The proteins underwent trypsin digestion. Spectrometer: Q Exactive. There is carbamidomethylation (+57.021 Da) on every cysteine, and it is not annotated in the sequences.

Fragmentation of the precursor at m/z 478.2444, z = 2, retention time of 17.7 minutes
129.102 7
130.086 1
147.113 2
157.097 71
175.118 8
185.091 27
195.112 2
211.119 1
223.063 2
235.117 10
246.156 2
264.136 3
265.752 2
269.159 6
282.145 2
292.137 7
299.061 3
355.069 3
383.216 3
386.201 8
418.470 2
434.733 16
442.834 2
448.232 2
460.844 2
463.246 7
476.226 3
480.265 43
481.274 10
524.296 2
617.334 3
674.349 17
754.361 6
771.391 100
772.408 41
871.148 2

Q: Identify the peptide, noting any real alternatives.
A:
1. SPPGHPHAR, near certain, 99%

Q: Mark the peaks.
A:
a2	157.097
y1	175.118
b2	185.091
PP internal	195.112
HP internal	235.117
y2	246.156
b3-18	264.136
b3	282.145
y3	383.216
y7(2+)	386.201
y8(2+)	434.733
a5	448.232
y4-17	463.246
b5	476.226
y4	480.265
y5	617.334
y6	674.349
y7-17	754.361
y7	771.391